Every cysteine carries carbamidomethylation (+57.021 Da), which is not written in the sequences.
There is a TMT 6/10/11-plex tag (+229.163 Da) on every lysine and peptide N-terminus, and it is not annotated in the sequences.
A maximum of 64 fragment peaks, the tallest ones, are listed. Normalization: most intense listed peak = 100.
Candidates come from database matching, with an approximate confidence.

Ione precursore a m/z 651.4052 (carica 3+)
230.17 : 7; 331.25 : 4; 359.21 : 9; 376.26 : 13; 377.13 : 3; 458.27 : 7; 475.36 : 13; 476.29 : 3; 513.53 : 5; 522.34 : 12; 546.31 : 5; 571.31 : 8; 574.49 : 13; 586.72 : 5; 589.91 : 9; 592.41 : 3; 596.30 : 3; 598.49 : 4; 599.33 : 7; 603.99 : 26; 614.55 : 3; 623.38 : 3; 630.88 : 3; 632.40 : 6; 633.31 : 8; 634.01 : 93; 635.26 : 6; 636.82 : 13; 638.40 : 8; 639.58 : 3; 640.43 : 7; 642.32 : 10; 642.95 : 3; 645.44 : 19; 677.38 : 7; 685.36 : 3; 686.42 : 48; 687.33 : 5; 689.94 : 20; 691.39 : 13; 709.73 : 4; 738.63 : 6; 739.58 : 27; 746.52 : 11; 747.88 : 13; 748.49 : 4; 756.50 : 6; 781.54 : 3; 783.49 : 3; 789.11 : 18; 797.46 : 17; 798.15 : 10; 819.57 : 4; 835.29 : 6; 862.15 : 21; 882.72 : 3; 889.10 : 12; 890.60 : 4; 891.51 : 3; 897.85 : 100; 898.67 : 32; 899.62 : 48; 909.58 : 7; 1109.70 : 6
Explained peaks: y7(2+) at 634.01, b4 at 686.42, b9(2+) at 739.58, b6(2+) at 603.99, b8(2+) at 689.94, y4 at 645.44, b10(2+) at 789.11, y10(2+) at 797.46, y3 at 574.49, y2 at 475.36, y9(2+) at 747.88, y8(2+) at 691.39, y1 at 376.26, b5(2+) at 522.34, y5 at 746.52, b1 at 359.21, b3 at 571.31, b2 at 458.27, y6 at 909.58, b4 isotope at 687.33, a1 at 331.25, y2 isotope at 476.29, y1 isotope at 377.13
Best candidate: EVIDKYTAVVK, probability 99%
PTMs: only the fixed ones
Elemental formula: C82[13C]12H157N16[15N]3O24
Calculated monoisotopic mass: 1951.1962 Da
Matched intensity: 50%
Cleavages seen: 10 of 10
Source protein: DNA/RNA-binding protein KIN17 (KIN, O60870)
Position in protein: 307-317
Neutral mass: 1951.194 Da
Stretches of unproven order: none

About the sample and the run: Taxonomy: Homo sapiens. The sample: fraction: 18. Proteins were subjected to digestion with trypsin. Data were collected with CID fragmentation on Orbitrap Fusion Lumos. Expect fragment mass errors of up to 0.5 m/z.